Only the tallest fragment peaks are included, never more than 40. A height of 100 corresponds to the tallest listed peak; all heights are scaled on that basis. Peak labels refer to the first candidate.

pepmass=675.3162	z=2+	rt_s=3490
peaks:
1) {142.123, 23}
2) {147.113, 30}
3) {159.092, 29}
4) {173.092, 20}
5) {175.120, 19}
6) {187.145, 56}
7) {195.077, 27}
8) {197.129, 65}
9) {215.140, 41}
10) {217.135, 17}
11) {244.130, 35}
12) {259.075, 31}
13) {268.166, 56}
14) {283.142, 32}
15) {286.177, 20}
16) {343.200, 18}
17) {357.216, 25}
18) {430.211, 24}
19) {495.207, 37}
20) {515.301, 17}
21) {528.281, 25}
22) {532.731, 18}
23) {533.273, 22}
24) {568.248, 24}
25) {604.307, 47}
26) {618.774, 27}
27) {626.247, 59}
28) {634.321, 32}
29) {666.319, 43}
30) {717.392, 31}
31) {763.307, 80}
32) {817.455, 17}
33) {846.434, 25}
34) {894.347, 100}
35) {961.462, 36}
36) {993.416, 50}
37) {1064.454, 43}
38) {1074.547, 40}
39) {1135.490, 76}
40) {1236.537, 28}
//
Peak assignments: 147.113 (y1); 495.207 (y4); 626.247 (y5); 763.307 (y6); 894.347 (y7); 993.416 (y8); 1064.454 (y9); 532.731 (y9^2+); 1135.490 (y10); 568.248 (y10^2+); 1236.537 (y11); 618.774 (y11^2+); 215.140 (b2); 286.177 (b3); 357.216 (b4); 197.129 (b2-18); 268.166 (b3-18); 187.145 (a2); 173.092 (int. TA); 244.130 (int. TAA); 343.200 (int. TAAV)
Leading candidate: ITAAVMHMGC[+57.0215]MK
Chance of being right: 0.99
PTMs: carbamidomethylation on C10
Explained intensity: 63%
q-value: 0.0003
Precursor neutral mass: 1348.618 Da
Order not fixed by the main ion series: G9-M11
Apparently also in the isolation window: QM[+15.9949]LDELAAETGR (2+), giving 175.120 (y1); 533.273 (y5); 604.307 (y6); 717.392 (y7); 846.434 (y8); 961.462 (y9); 1074.547 (y10)

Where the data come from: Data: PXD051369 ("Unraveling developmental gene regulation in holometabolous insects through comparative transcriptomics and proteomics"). organism=Bombyx mori. Sample conditions: material: whole animal; time: pupa, day 3 post-pupation; stage: pupa. The enzyme used for digestion was trypsin. MS instrument: Orbitrap Exploris 480 | fragmentation: HCD.